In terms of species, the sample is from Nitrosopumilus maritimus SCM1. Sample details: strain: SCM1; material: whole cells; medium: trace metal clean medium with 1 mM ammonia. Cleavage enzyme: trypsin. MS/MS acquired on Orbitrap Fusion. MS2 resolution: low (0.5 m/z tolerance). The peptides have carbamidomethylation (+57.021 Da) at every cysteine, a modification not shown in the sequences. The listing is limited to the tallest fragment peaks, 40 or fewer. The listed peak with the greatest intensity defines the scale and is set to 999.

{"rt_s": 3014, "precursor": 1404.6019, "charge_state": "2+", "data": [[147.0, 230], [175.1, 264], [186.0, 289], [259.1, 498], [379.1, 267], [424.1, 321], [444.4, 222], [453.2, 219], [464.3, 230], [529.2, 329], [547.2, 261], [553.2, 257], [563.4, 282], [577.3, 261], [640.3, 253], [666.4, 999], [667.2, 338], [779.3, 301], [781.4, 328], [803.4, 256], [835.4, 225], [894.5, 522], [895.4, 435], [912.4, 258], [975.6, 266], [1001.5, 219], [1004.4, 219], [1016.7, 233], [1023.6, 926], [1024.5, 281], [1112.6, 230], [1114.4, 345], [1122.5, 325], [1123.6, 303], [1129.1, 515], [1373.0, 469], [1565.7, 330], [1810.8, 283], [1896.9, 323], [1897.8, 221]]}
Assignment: LTNYCEMSDEEQDAVEDLLENYK 0.99
Modifications: only the fixed ones | Chemical formula: C117H178N28O48S2 | Precursor mass error: +3.7 ppm | Measured neutral mass: 2807.189 Da | Order not fixed by the main ion series: L1-E6, S8-D9, E11-A14, N21-K23
Peak assignments: 666.4 (y5), 1023.6 (y8), 894.5 (y7), 1114.4 (b9), 1565.7 (y13), 781.4 (b6), 1122.5 (y9), 1896.9 (y16), 424.1 (y3), 779.3 (y6), 1024.5 (y8 iso1), 912.4 (b7), 553.2 (y4), 464.3 (a4), 1897.8 (y16 iso1)